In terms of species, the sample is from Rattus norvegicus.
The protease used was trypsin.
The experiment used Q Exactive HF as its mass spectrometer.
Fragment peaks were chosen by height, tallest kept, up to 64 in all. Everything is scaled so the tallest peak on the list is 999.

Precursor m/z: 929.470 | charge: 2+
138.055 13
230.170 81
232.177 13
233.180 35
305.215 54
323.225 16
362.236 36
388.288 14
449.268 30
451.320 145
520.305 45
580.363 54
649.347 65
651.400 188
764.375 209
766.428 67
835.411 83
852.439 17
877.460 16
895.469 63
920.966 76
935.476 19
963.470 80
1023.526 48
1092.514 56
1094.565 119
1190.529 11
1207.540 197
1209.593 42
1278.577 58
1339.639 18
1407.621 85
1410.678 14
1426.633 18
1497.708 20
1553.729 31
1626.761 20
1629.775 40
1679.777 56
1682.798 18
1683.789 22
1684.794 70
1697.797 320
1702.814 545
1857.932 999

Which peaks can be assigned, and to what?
{"y1 +K(tmtpro)": 451.320, "y2 +E": 580.363, "y3 +A": 651.400, "y4 +D": 766.428, "y5 +E": 895.469, "y6 +Q": 1023.526, "y7 +A": 1094.565, "y8 +D": 1209.593, "b1 +(tmtpro)-G": 362.236, "b2 +S": 449.268, "b3 +A": 520.305, "b4 +E": 649.347, "b5 +D": 764.375, "b6 +A": 835.411, "b7 +Q": 963.470, "b8 +E": 1092.514, "b9 +D": 1207.540, "b10 +A": 1278.577, "b11 +E": 1407.621, "y5-H2O": 877.460, "a7": 935.476, "prec-NH3(2+)": 920.966, "prec": 1857.932, "cleaved tag": 305.215}

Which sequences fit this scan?
(tmtpro)-GSAEDAQEDAEK(tmtpro)
Match probability: 99%

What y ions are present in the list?
y1, y2, y3, y4, y5, y6, y7 and y8.

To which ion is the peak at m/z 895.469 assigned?
m/z 895.469 is y5: the last 5 residues (EDAEK), charge 1+.

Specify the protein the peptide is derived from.
C-type lectin domain containing 16A (Clec16a, A0A8I5ZW56), residues 403 to 414.

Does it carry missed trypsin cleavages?
Zero missed sites.